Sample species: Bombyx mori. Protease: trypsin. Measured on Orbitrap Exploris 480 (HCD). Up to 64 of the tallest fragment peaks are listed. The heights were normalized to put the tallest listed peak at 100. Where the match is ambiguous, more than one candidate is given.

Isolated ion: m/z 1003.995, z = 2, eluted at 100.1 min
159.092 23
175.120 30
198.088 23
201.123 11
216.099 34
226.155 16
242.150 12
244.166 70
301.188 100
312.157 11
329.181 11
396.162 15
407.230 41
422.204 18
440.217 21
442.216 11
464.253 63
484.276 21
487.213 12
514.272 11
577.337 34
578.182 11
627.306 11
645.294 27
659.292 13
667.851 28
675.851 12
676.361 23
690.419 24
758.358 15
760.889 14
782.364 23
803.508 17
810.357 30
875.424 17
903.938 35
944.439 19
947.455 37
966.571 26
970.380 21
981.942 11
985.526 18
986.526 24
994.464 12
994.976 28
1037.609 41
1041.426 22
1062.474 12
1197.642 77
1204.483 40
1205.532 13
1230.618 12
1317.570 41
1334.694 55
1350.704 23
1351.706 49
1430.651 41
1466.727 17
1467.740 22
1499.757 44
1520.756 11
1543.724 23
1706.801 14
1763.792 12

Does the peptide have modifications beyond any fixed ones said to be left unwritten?
Reportable modification: yes; carbamidomethylation on C9.

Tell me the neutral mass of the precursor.
2005.975 Da, the result of (m/z minus 1.00728) times 2.

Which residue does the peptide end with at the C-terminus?
The residue is lysine (K).

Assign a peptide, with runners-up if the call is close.
1) LSGGGDWHC[+57.0215]AYLLLYGPK | confident, 99%

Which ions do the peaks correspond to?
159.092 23 Imm-W
175.120 30 ?
198.088 23 ?
201.123 11 b2
216.099 34 ?
226.155 16 y2-H2O
242.150 12 ?
244.166 70 y2
301.188 100 y3
312.157 11 ?
329.181 11 ?
396.162 15 ?
407.230 41 ?
422.204 18 ?
440.217 21 ?
442.216 11 ?
464.253 63 y4
484.276 21 ?
487.213 12 b6
514.272 11 ?
577.337 34 y5
578.182 11 ?
627.306 11 ?
645.294 27 ?
659.292 13 b12²⁺
667.851 28 y11²⁺
675.851 12 ?
676.361 23 ?
690.419 24 y6
758.358 15 ?
760.889 14 y12²⁺
782.364 23 a8
803.508 17 y7
810.357 30 b8
875.424 17 y15²⁺
903.938 35 y16²⁺
944.439 19 ?
947.455 37 y17²⁺
966.571 26 y8
970.380 21 b9
981.942 11 ?
985.526 18 ?
986.526 24 ?
994.464 12 ?
994.976 28 parent-H2O²⁺
1037.609 41 y9
1041.426 22 b10
1062.474 12 ?
1197.642 77 y10
1204.483 40 b11
1205.532 13 ?
1230.618 12 ?
1317.570 41 b12
1334.694 55 y11
1350.704 23 ?
1351.706 49 ?
1430.651 41 b13
1466.727 17 ?
1467.740 22 ?
1499.757 44 ?
1520.756 11 y12
1543.724 23 b14
1706.801 14 b15
1763.792 12 ?

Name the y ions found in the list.
y2, y3, y4, y5, y6, y7, y8, y9, y10, y11, y12, y15, y16 and y17.

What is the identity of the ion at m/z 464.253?
Assignment for m/z 464.253: y4, i.e. the last 4 residues (YGPK), charge 1+.

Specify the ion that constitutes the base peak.
The ion at m/z 301.188 is y3, corresponding to the last 3 residues (GPK), charge 1+.

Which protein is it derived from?
Ubiquitin carboxyl-terminal hydrolase (A0A8R2R0M3), residues 470 to 487; it is shared, with other genes numbering 1.